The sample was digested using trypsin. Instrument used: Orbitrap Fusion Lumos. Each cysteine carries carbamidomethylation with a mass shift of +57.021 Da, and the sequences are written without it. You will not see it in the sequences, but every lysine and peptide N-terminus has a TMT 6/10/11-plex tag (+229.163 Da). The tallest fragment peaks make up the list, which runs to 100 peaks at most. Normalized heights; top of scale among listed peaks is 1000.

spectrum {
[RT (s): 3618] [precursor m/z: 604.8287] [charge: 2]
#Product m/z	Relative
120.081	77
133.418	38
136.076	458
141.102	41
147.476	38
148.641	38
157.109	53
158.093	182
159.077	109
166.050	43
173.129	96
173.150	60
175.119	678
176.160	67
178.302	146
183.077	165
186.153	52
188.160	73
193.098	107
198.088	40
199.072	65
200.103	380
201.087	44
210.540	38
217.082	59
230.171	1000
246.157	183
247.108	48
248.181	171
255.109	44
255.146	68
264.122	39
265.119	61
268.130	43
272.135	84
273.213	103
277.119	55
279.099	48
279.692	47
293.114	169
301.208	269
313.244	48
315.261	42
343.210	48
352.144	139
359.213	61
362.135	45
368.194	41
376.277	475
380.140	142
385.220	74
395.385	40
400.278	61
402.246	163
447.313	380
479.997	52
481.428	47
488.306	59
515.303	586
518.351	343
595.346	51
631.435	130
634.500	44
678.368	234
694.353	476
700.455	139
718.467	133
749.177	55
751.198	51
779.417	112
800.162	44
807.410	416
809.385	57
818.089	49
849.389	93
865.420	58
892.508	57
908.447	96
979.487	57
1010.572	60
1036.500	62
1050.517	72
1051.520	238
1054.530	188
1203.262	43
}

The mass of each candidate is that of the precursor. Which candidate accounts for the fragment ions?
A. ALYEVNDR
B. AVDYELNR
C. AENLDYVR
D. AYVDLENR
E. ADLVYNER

Pick B, AVDYELNR. Matching the b and y ions to the spectrum gives 3 for A, 10 for B, 4 for C, 4 for D and 3 for E.

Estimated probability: 0.99
Identified fragments:
ion	m/z
tag ion	230.171
y1	175.119
b3	515.303
y5	694.353
immonium Y	136.076
b5	807.410
b1	301.208
b4	678.368
y1-NH3	158.093
y3	402.246
a5	779.417
a1	273.213
y7	908.447
y2-NH3	272.135
y3-NH3	385.220
b2	400.278
y6	809.385
y1-H2O	157.109